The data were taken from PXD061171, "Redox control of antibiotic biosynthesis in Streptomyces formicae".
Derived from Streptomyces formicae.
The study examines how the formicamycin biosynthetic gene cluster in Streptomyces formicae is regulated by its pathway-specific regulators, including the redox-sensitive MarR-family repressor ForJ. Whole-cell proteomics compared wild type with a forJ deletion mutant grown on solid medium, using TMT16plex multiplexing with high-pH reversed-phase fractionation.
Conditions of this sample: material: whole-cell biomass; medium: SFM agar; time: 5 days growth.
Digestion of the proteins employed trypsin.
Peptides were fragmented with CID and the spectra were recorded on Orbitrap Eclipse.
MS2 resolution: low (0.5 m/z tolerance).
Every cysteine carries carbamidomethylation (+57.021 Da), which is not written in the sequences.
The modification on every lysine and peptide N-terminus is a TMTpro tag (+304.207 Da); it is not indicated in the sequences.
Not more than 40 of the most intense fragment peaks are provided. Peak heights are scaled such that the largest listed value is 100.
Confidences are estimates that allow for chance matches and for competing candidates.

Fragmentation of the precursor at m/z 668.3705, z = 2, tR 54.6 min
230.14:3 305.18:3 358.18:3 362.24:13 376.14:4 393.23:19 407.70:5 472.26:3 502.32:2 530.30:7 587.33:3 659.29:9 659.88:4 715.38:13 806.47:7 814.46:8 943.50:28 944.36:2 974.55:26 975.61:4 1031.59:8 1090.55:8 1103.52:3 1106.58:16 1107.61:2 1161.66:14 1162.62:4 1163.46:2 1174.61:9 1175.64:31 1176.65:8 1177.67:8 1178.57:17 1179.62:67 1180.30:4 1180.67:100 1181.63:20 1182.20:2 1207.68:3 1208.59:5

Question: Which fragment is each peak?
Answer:
  393.23 y3 +FAR
  806.47 y7
  974.55 y9 +PA
  362.24 b1 +G
  530.30 b3 +PA
  587.33 b4 +G
  715.38 b5 +Q
  814.46 b6 +V
  943.50 b7 +E
  1090.55 b8 +F
  1161.66 b9 +A
  376.14 y3-NH3
  502.32 a3
  659.29 p-H2O(2+)
  944.36 b7 13C
  975.61 y9 13C
  1162.62 b9 13C

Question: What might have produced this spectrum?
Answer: GPAGQVEFAR
Probability: 99%
Competing matches: none

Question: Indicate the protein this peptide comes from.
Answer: ThuA domain-containing protein (J4032_13745, A0ABY3WM99), residues 317 to 326; number of other genes with the same peptide: 1.

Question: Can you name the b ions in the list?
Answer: b1, b3, b4, b5, b6, b7, b8 and b9.

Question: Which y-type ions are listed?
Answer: y3, y7 and y9.

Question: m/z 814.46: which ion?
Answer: m/z 814.46 is identified as b6, representing the first 6 residues (GPAGQV), charge 1+.